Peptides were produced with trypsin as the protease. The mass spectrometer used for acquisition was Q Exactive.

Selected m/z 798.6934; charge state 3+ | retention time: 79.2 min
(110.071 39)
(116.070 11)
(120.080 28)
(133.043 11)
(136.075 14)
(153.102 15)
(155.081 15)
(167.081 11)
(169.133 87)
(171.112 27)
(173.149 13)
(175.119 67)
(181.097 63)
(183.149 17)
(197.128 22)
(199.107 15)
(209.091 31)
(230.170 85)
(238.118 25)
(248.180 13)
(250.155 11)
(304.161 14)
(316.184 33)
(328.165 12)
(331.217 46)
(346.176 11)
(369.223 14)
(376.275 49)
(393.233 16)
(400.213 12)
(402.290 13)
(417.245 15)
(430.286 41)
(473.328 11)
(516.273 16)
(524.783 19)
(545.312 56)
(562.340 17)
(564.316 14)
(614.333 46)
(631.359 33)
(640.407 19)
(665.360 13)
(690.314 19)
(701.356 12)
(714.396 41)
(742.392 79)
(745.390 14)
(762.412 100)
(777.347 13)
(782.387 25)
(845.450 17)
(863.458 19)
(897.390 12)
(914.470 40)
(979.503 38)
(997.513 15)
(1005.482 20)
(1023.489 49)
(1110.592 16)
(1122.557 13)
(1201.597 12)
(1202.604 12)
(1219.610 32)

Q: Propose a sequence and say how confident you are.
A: [TMT6plex]-TVDS[Phospho]QGPT[Phospho]PVC[Carbamidomethyl]TPTFLER
Probability: 99%

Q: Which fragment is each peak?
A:
| m/z | ion |
|---|---|
| 762.412 | y(6) |
| 169.133 | int. PV-CO |
| 230.170 | cleaved tag |
| 742.392 | b(5)-H3PO4 |
| 175.119 | y(1) |
| 181.097 | int. TP-H2O |
| 545.312 | b(3) |
| 1023.489 | y(8) |
| 614.333 | b(4)-H3PO4 |
| 331.217 | b(1) |
| 430.286 | b(2) |
| 1219.610 | y(10) |
| 120.080 | immonium F |
| 171.112 | int. TP-CO |
| 197.128 | int. PV |
| 1005.482 | y(8)-H2O |
| 863.458 | y(7) |
| 845.450 | y(7)-H2O |
| 199.107 | int. TP |
| 417.245 | y(3) |
| 155.081 | int. GP |
| 745.390 | y(6)-NH3 |
| 564.316 | y(4) |
| 304.161 | y(2) |
| 1122.557 | y(9) |
| 402.290 | a(2) |
| 665.360 | y(5) |
| 897.390 | b(6) |
| 1202.604 | y(10)-H2O M+1 |
| 328.165 | int. PTF-H2O |
| 1201.597 | y(10)-H2O |
| 346.176 | int. PTF |
| 133.043 | immonium C(cam) |

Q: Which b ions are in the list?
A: b1, b2, b3 and b6.

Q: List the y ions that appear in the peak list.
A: y1, y2, y3, y4, y5, y6, y7, y8, y9 and y10.

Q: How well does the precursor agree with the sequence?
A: The error is +0.2 ppm, given a calculated m/z of 798.6932.

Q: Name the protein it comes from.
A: MKI67 FHA domain-interacting nucleolar phosphoprotein (NIFK, Q9BYG3), residues 227 to 244.